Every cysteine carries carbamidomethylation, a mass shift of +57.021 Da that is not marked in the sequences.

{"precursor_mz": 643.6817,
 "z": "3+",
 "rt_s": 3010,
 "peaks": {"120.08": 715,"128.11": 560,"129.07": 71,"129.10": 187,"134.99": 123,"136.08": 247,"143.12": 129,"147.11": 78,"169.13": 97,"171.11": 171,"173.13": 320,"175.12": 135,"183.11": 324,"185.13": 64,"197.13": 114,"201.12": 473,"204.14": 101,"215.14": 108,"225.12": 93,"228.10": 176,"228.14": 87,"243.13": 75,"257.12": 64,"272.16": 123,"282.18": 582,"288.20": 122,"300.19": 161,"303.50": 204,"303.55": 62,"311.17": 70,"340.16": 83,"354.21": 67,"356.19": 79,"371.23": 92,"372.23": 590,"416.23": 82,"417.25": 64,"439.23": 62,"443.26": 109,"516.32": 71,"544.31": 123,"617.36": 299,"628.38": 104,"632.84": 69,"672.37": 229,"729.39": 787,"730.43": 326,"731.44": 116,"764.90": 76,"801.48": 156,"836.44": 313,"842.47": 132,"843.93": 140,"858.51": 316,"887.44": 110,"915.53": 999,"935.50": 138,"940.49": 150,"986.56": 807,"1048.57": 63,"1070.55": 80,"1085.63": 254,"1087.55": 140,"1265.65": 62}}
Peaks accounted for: y1+ 147.11 | y2+ 204.14 | y4+ 372.23 | y5+ 443.26 | y6+ 544.31 | y8+ 672.37 | y9+ 729.39 | y10+ 842.47 | b2+ 228.10 | b9+ 940.49 | b10+ 1087.55 | y1-H2O+ 129.10 | y4-H2O+ 354.21 | y9-H2O++ 356.19 | int. IGG 228.14 | int. VGFI 417.25 | immonium F 120.08
Suggested sequence: (+42.01)-ANMTKPVVGFIGGATAPAGK - very likely
Formula: C86H141N23O25S
Theoretical neutral mass: 1928.0190 Da
Precursor error: +2.2 ppm
Bonds covered: 10 of 19
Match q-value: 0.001
Source protein: Succinate--CoA ligase [ADP-forming] subunit alpha (sucD, A0ABT6THC8)
Order not fixed by the main ion series: A1-N2, M3-G9, G13-A14, P17-A18

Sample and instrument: Source species: Cohnella sp. Sample conditions: strain: 56 VKM B-36720; genome: JAZDQE000000000; material: culture supernatant (secretome); extract: in-gel tryptic digest. Cleavage enzyme: trypsin. These are HCD spectra acquired on Q Exactive HF.